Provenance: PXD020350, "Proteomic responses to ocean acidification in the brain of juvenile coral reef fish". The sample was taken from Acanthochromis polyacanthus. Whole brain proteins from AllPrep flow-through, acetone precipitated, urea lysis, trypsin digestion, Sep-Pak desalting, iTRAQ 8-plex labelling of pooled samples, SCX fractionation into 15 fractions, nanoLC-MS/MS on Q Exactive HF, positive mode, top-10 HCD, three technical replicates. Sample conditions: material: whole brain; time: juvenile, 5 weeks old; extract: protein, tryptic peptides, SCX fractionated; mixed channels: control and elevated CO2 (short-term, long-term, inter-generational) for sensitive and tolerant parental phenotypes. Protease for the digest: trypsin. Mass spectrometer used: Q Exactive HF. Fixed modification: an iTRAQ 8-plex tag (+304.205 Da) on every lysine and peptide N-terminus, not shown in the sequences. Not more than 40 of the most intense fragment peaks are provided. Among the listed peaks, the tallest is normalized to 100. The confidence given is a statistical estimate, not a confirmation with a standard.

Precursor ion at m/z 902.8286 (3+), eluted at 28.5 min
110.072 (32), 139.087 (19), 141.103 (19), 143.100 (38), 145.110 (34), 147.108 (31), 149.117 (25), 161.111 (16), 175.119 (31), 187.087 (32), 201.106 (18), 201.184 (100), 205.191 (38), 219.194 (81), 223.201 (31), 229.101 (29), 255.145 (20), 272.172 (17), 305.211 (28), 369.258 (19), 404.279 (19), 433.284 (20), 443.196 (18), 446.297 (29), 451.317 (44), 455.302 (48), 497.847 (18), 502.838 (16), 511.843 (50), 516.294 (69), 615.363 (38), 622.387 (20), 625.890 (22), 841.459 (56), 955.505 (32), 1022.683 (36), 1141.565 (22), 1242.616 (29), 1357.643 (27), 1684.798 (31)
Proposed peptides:
1. KATIPMVDTGENPEVPFPR: 99%
Mods: only the fixed ones; Precursor error: -1.2 ppm; Share of listed intensity explained: 53%; Source protein: V-type proton ATPase subunit a (A0A3Q1FTF3); Taxon: Acanthochromis polyacanthus; Observed mass: 2705.464 Da; Order not fixed by the main ion series: A2-T3, P5-M6, G10-E11, P13-E14, P16-F17
Annotation:
- y4, 516.294
- y7, 841.459
- b4++, 511.843
- b3++, 455.302
- y5, 615.363
- b4, 1022.683
- y8, 955.505
- y15, 1684.798
- y1, 175.119
- PM internal, 229.101
- y11, 1242.616
- b3-H2O++, 446.297
- cleaved tag, 305.211
- y12, 1357.643
- b6++, 625.890
- y10, 1141.565
- y2-NH3, 255.145
- b1++, 369.258
- PMVD internal, 443.196
- PM-CO internal, 201.106
- y2, 272.172
- b4-H2O++, 502.838